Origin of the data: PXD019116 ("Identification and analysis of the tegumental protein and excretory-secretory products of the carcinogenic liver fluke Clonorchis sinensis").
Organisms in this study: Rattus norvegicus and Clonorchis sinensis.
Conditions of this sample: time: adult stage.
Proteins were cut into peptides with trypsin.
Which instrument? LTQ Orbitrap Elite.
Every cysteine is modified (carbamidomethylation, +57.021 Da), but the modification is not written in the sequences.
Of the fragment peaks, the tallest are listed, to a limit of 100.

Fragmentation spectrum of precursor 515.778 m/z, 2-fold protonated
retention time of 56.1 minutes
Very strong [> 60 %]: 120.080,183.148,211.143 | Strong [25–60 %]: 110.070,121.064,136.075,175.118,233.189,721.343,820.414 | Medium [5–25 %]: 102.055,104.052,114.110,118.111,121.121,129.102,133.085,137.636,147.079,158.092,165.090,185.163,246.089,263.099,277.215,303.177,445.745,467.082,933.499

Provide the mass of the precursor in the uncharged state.
In daltons, 1029.541, from (m/z − 1.00728) × 2.

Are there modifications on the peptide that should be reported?
No, there is none to report.

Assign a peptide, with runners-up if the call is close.
PLVSTTEQR
Certainty: near certain, 99%
Other candidates: none in contention

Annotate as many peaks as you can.
- 175.118: y1
- 303.177: y2
- 721.343: y6
- 820.414: y7
- 933.499: y8
- 211.143: b2
- 158.092: y1-NH3
- 183.148: a2
- 102.055: E immonium

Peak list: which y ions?
y1, y2, y6, y7 and y8.

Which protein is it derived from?
Myoglobin (CSKR_112293, Q8T6J8, Clonorchis sinensis), residues 18 to 26.